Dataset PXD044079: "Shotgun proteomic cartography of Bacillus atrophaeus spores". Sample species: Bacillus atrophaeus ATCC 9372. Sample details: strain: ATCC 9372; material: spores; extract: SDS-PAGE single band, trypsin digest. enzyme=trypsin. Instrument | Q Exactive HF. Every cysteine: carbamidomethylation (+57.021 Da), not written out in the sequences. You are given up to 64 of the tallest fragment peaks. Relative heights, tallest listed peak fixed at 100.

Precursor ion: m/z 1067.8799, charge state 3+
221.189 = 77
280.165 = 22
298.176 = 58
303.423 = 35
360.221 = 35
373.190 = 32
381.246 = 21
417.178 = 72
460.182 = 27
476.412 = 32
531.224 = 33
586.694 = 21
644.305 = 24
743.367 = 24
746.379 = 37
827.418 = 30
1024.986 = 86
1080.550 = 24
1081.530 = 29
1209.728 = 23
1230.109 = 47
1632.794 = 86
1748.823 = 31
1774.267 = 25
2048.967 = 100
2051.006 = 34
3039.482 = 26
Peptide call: IVCVEAAPTVLPGFDPELVDYAVHYLEGK
Confidence: possible
Annotation: [(746.38, "y6"), (1632.79, "y14"), (2048.97, "y18"), (1024.99, "y18^2"), (1081.53, "y19^2"), (1230.11, "y22^2"), (373.19, "b3"), (743.37, "b7"), (827.42, "y7-18"), (460.18, "int CVEA")]